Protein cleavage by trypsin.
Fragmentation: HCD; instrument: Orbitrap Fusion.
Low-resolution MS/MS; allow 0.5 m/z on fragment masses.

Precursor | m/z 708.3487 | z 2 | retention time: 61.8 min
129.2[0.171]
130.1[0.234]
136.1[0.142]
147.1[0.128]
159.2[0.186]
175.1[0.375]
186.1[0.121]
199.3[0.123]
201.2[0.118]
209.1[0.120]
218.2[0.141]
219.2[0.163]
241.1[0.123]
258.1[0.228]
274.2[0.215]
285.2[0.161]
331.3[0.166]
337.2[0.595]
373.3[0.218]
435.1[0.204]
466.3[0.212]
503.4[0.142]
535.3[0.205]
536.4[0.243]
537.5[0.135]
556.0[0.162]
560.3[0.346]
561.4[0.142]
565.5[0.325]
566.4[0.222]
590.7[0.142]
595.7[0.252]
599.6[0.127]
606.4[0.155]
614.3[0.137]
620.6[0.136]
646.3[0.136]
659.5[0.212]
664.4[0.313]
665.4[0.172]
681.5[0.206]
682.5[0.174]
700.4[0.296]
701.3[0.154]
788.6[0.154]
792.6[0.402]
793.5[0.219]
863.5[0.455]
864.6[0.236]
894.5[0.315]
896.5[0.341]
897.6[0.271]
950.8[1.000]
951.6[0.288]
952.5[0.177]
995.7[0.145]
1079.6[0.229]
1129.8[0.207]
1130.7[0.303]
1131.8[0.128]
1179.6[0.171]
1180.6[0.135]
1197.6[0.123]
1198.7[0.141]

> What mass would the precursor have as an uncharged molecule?
It comes to 1414.683 Da, via (m/z − 1.00728) × 2.

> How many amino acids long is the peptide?
Length: 12 residues.

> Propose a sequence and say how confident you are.
[-17.0265]-QPQESAQQYVVR - confident

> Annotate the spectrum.
mz,ion
136.1,immonium Y
175.1,y1+
209.1,b2+
274.2,y2+
337.2,b3+
373.3,y3+
466.3,b4+
535.3,b5-H2O+
536.4,y4+
606.4,b6-H2O+
664.4,y5+
665.4,y5+ isotope
792.6,y6+
793.5,y6+ isotope
863.5,y7+
864.6,y7+ isotope
950.8,y8+
1079.6,y9+

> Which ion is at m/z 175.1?
Ion: y1+. m/z: 175.1. Corresponds to the last residue (R), charge 1+.

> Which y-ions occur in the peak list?
y1, y2, y3, y4, y5, y6, y7, y8 and y9.